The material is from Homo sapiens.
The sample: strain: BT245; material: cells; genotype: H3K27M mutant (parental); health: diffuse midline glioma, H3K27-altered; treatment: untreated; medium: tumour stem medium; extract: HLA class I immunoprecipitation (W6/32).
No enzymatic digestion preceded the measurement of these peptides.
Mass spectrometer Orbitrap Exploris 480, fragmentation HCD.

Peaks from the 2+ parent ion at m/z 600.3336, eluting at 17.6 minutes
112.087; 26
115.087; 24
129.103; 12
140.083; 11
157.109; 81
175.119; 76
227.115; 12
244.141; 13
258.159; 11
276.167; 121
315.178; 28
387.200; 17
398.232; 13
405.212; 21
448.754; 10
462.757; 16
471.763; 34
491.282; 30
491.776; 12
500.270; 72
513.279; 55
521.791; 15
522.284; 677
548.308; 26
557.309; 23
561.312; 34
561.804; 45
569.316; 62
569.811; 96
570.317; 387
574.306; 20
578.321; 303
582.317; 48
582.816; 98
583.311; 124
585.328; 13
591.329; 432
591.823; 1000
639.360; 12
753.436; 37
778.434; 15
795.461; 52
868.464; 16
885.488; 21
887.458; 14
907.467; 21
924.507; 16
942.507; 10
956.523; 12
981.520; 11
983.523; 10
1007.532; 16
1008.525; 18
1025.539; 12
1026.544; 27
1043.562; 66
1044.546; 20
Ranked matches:
1. RSAPGGIRETR [0.99]
Modified residues: none
Elemental formula: C48H86N20O16
Protein match: Myeloid leukemia factor 2 (MLF2, Q15773)
Residues: 128-138
Species: Homo sapiens
Precursor neutral mass: 1198.653 Da
Identified fragments: 112.09 -> R-NH3 immonium, 157.11 -> y1-H2O, 175.12 -> y1, 227.12 -> b2-NH3, 244.14 -> b2, 258.16 -> y2-H2O, 276.17 -> y2, 315.18 -> b3, 387.20 -> y3-H2O, 398.23 -> b8(2+), 405.21 -> y3, 462.76 -> b9(2+), 513.28 -> b10(2+), 522.28 -> y10(2+), 561.31 -> y4, 591.33 -> p-H2O(2+), 591.82 -> p-NH3(2+), 639.36 -> b7, 778.43 -> b8-NH3, 795.46 -> b8, 868.46 -> y8-NH3, 885.49 -> y8, 907.47 -> b9-NH3, 924.51 -> b9, 956.52 -> y9, 1007.53 -> b10-H2O, 1008.53 -> b10-NH3, 1025.54 -> b10, 1026.54 -> y10-NH3, 1043.56 -> y10